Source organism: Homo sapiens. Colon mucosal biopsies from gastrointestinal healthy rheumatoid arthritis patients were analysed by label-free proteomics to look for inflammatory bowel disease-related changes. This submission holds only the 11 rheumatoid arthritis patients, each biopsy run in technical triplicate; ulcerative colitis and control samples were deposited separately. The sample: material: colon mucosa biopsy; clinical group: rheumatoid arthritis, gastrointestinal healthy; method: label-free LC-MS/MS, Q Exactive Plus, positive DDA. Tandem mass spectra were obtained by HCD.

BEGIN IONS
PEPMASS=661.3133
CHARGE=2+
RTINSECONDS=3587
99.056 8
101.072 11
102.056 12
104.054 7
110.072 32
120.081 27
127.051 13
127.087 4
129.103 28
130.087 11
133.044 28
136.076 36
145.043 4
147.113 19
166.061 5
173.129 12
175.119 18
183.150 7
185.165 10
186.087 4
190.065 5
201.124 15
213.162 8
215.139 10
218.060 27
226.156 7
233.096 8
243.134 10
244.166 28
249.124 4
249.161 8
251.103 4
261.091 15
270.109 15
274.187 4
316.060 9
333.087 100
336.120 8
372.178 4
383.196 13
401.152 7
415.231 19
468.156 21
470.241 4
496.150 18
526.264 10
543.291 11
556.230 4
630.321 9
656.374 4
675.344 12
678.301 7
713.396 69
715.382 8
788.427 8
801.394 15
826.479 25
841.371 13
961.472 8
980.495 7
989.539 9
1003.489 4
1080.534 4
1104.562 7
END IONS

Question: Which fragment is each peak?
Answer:
147.113,y1
244.166,y2
415.231,y4
543.291,y5
656.374,y6
713.396,y7
826.479,y8
989.539,y9
1104.562,y10
218.060,b2
333.087,b3
496.150,b4
129.103,y1-H2O
130.087,y1-NH3
226.156,y2-H2O
526.264,y5-NH3
133.044,a1
190.065,a2
468.156,a4
186.087,int. QG
336.120,int. GDY
101.072,immonium Q
136.076,immonium Y

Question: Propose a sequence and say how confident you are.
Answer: C(cam)GDYIGLQGNPK (prob. 0.99)

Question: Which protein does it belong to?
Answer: Unconventional myosin-Ia (MYO1A, Q9UBC5), residues 870 to 881.

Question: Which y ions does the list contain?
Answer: y1, y2, y4, y5, y6, y7, y8, y9 and y10.

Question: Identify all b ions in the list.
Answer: b2, b3 and b4.

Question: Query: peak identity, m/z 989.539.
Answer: m/z 989.539 is assigned as y9, that is, the last 9 residues (YIGLQGNPK), charge 1+.